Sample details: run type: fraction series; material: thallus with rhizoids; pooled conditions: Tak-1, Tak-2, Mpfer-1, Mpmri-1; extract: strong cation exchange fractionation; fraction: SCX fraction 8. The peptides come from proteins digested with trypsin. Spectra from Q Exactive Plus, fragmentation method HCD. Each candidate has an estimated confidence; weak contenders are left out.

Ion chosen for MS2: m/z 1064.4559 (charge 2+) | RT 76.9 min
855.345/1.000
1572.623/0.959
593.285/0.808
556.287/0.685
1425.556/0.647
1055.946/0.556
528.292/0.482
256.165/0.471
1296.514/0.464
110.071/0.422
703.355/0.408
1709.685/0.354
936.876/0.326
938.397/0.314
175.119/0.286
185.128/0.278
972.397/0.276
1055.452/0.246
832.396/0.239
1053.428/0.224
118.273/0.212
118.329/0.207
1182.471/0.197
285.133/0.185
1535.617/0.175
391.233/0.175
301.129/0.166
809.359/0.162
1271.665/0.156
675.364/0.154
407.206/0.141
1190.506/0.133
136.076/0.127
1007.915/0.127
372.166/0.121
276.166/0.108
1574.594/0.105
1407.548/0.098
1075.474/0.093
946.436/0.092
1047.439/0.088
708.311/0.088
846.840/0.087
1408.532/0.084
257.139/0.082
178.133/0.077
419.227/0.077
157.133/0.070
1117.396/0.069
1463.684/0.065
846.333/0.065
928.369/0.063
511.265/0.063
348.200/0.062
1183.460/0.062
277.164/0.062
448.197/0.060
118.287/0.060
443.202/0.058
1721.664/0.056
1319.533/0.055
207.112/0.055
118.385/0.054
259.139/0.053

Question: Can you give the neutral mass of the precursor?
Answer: In daltons, 2126.897, from (m/z − 1.00728) × 2.

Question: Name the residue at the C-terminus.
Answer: Arginine (R)

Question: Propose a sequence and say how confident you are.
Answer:
1. LAAYHFENEDETDWMTR, high, 99%

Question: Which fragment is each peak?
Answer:
| m/z | ion |
|---|---|
| 110.071 | immonium H |
| 136.076 | immonium Y |
| 157.133 | a2 |
| 175.119 | y1 |
| 185.128 | b2 |
| 256.165 | b3 |
| 257.139 | int(HF-28) |
| 259.139 | y2-17 |
| 276.166 | y2 |
| 285.133 | int(HF) |
| 301.129 | int(YH) |
| 372.166 | int(AYH) |
| 391.233 | a4 |
| 407.206 | y3 |
| 419.227 | b4 |
| 443.202 | int(AAYH) |
| 448.197 | int(YHF) |
| 528.292 | a5 |
| 556.287 | b5 |
| 593.285 | y4 |
| 675.364 | a6 |
| 703.355 | b6 |
| 708.311 | y5 |
| 809.359 | y6 |
| 832.396 | b7 |
| 846.333 | y13-18^2 |
| 846.840 | y13-18^2 13C |
| 855.345 | y13^2 |
| 928.369 | y14-17^2 |
| 936.876 | y14^2 |
| 938.397 | y7 |
| 946.436 | b8 |
| 972.397 | y15^2 |
| 1007.915 | y16^2 |
| 1053.428 | y8 |
| 1055.452 | precursor-18^2 |
| 1055.946 | precursor-17^2 |
| 1075.474 | b9 |
| 1182.471 | y9 |
| 1190.506 | b10 |
| 1296.514 | y10 |
| 1407.548 | y11-18 |
| 1408.532 | y11-17 |
| 1425.556 | y11 |
| 1535.617 | b13 |
| 1572.623 | y12 |
| 1709.685 | y13 |

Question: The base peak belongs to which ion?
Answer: You are looking at y13^2 at m/z 855.345, which corresponds to the last 13 residues (HFENEDETDWMTR), charge 2+.

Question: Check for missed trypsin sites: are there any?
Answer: The peptide contains none.